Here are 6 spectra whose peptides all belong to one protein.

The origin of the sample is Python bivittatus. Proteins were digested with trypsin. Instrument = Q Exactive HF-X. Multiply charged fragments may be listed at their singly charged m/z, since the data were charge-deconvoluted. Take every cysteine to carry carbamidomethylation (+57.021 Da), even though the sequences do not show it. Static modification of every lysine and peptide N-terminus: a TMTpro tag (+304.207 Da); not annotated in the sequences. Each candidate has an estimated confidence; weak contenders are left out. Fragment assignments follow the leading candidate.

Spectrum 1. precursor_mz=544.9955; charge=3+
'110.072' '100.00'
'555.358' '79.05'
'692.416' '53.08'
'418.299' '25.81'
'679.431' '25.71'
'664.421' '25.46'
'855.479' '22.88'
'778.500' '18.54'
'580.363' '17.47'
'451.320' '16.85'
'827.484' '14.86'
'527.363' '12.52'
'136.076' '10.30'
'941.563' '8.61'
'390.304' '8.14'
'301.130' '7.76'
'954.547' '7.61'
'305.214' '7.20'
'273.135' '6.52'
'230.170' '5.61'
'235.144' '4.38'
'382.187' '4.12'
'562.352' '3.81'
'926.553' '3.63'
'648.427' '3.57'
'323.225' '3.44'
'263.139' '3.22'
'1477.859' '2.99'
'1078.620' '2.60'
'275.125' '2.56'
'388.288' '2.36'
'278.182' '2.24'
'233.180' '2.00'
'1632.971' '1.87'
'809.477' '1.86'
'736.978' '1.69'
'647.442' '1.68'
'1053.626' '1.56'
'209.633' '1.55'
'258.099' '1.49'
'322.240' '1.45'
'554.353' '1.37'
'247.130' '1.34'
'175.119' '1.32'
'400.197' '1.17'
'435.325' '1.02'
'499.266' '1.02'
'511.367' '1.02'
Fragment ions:
mz,ion
451.320,y1
580.363,y2
679.431,y3
778.500,y4
941.563,y5
1078.620,y6
418.299,b1
555.358,b2
278.182,b2^2
692.416,b3
855.479,b4
954.547,b5
1053.626,b6
562.352,y2-H2O
390.304,a1
527.363,a2
664.421,a3
827.484,a4
926.553,a5
1632.971,prec
235.144,internal YV-CO
247.130,internal HH-CO
263.139,internal YV
273.135,internal HY-CO
275.125,internal HH
301.130,internal HY
400.197,internal HYV
499.266,internal HYVV
110.072,Imm-H
136.076,Imm-Y
305.214,cleaved tag
Peptide: IHHYVVEK - 99%

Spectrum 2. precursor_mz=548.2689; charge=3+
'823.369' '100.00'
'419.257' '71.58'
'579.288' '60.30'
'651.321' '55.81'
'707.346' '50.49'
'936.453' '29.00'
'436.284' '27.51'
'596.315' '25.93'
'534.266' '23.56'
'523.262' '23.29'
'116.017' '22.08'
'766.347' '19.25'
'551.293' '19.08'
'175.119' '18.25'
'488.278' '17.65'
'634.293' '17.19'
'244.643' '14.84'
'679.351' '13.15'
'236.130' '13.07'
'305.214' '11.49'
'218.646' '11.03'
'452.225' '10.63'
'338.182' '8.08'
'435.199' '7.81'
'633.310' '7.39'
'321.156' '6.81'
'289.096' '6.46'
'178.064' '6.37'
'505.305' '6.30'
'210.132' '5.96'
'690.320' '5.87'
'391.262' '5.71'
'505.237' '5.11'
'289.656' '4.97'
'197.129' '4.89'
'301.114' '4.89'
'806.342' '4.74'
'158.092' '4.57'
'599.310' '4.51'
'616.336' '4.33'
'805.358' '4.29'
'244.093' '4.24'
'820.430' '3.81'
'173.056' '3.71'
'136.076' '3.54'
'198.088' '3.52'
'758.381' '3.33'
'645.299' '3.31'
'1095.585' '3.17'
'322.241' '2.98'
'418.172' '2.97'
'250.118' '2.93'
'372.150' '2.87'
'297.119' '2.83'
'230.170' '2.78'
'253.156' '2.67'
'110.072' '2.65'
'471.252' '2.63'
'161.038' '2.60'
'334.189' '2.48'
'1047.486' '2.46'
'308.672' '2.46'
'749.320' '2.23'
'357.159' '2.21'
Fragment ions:
mz,ion
175.119,y1
338.182,y2
452.225,y3
523.262,y4
651.321,y5
766.347,y6
823.369,y7
936.453,y8
419.257,b1
579.288,b2
707.346,b3
820.430,b4
158.092,y1-NH3
321.156,y2-NH3
435.199,y3-NH3
634.293,y5-NH3
749.320,y6-NH3
805.358,y7-H2O
806.342,y7-NH3
1047.486,y9-NH3
690.320,b3-NH3
391.262,a1
551.293,a2
679.351,a3
173.056,internal GD
244.093,internal DQ
289.096,internal CQ
301.114,internal GDQ
372.150,internal GDQA
136.076,Imm-Y
305.214,cleaved tag
Peptide: NCQLGDQANYR - 99%

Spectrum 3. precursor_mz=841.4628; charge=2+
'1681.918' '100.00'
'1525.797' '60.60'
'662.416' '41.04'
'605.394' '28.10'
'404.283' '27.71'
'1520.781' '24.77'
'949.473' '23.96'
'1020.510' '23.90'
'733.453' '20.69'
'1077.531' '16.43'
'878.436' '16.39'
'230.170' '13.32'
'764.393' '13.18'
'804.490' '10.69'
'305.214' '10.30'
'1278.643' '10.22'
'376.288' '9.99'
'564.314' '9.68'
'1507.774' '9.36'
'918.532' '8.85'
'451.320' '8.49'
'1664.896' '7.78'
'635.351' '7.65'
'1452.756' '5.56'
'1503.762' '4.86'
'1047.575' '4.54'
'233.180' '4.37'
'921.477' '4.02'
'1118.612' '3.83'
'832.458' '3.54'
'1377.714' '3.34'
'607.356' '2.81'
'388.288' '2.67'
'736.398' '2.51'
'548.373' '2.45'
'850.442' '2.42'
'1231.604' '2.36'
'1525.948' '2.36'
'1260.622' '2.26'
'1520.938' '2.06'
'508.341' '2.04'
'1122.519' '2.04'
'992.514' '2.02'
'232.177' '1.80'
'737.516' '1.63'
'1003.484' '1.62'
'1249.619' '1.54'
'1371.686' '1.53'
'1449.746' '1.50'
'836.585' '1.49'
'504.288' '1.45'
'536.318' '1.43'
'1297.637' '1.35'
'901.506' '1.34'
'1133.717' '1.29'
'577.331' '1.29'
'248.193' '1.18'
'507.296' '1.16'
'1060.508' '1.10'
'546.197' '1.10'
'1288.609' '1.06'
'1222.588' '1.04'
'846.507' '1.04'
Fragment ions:
mz,ion
451.320,y1
508.341,y2
605.394,y3
662.416,y4
733.453,y5
804.490,y6
918.532,y7
1047.575,y8
1118.612,y9
1278.643,y10
404.283,b1
564.314,b2
635.351,b3
764.393,b4
878.436,b5
949.473,b6
1020.510,b7
1077.531,b8
1231.604,b10
901.506,y7-NH3
1260.622,y10-H2O
1003.484,b7-NH3
1060.508,b8-NH3
376.288,a1
536.318,a2
607.356,a3
736.398,a4
850.442,a5
921.477,a6
992.514,a7
832.458,prec-H2O^2
1681.918,prec
305.214,cleaved tag
Peptide: VCAENAAGPGK - 99%

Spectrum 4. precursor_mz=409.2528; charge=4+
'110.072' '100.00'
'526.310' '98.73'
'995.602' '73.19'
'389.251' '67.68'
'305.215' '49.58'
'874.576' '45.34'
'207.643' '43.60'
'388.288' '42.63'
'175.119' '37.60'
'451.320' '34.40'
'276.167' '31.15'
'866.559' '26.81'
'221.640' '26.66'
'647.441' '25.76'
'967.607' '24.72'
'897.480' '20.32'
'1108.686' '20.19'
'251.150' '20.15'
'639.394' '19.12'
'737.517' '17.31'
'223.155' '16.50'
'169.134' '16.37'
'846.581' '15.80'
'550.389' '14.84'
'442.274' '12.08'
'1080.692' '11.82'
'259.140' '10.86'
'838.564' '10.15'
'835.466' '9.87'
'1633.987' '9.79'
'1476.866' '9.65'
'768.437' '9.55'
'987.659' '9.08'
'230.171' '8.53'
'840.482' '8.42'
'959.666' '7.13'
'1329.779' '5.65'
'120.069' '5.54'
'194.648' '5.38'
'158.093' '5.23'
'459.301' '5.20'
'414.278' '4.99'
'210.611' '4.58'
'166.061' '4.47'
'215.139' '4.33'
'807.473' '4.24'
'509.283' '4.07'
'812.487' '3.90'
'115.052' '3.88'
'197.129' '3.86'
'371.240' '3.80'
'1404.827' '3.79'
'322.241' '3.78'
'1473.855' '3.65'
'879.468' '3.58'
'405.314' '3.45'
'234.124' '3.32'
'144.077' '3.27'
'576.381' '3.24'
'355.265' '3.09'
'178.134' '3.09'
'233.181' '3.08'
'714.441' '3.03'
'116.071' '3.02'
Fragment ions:
mz,ion
175.119,y1
276.167,y2
389.251,y3
526.310,y4
639.394,y5
768.437,y6
897.480,y7
737.517,b1
866.559,b2
995.602,b3
1108.686,b4
158.093,y1-NH3
259.140,y2-NH3
371.240,y3-H2O
509.283,y4-NH3
879.468,y7-H2O
838.564,a2
967.607,a3
1080.692,a4
1633.987,prec
197.129,internal IT-H2O
215.139,internal IT
223.155,internal IH-CO
251.150,internal IH
110.072,Imm-H
305.215,cleaved tag
Peptide: KEEIHITR - 99%

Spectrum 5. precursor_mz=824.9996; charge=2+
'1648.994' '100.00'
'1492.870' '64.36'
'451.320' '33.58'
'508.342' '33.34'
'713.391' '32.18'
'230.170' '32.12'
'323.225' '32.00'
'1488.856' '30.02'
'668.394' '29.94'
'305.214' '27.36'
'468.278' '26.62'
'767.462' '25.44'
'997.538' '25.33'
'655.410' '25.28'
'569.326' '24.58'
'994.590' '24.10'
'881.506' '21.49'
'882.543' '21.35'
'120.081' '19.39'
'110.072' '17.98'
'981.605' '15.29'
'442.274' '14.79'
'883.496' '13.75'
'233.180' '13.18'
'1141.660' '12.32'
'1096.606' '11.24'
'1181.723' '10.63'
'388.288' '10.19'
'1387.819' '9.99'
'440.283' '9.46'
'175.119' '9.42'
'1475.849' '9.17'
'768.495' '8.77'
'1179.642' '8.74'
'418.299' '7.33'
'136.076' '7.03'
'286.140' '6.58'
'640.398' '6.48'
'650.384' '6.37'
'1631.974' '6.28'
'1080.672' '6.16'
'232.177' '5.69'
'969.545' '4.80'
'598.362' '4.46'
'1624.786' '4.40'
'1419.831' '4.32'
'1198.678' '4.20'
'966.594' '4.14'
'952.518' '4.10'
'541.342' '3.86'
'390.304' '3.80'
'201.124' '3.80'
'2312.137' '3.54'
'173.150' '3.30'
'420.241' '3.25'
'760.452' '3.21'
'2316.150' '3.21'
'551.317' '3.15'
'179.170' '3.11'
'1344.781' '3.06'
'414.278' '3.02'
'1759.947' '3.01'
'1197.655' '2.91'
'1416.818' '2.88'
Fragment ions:
mz,ion
451.320,y1
508.342,y2
655.410,y3
768.495,y4
882.543,y5
981.605,y6
1080.672,y7
1181.723,y8
468.278,b1
569.326,b2
668.394,b3
767.462,b4
881.506,b5
994.590,b6
1141.660,b7
1198.678,b8
551.317,b2-H2O
650.384,b3-H2O
440.283,a1
640.398,a3
966.594,a6
1648.994,prec
201.124,internal TV
120.081,Imm-F
136.076,Imm-Y
305.214,cleaved tag
Peptide: YTVVNLFGK - 99%

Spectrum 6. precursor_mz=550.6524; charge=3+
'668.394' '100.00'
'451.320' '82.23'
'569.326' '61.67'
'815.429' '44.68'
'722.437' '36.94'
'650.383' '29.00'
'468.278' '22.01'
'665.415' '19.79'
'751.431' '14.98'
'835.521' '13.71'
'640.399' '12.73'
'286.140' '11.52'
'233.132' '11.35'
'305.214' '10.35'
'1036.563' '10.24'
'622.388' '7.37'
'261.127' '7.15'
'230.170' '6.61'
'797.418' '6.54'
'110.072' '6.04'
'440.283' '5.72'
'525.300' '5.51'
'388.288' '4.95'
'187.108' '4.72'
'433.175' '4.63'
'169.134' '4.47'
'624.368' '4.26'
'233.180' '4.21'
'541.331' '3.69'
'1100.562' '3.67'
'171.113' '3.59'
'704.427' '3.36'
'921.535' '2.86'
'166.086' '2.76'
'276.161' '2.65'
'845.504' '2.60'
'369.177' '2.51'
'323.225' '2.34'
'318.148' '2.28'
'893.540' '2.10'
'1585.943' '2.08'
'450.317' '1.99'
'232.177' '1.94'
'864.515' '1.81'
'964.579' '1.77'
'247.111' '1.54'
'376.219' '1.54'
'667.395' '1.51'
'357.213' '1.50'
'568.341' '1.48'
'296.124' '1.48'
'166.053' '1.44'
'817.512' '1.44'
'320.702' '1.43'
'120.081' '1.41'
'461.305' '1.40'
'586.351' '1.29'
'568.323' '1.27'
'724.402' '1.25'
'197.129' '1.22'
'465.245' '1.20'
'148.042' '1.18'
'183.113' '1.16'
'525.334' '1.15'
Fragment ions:
mz,ion
451.320,y1
665.415,y3
722.437,y4
835.521,y5
468.278,b1
569.326,b2
668.394,b3
815.429,b4
1100.562,b7
704.427,y4-H2O
817.512,y5-H2O
650.383,b3-H2O
751.431,b4-CH4SO
797.418,b4-H2O
864.515,b5-CH4SO
921.535,b6-CH4SO
1036.563,b7-CH4SO
440.283,a1
541.331,a2
640.399,a3
171.113,internal LG
233.132,internal M(ox)L-CO
247.111,internal VM(ox)
261.127,internal M(ox)L
286.140,internal LGD
318.148,internal M(ox)LG
433.175,internal M(ox)LGD
305.214,cleaved tag
Peptide: YTVM(ox)LGDVK - 99%

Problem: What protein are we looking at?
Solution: Titin (TTN, A0A9F5I8Y1).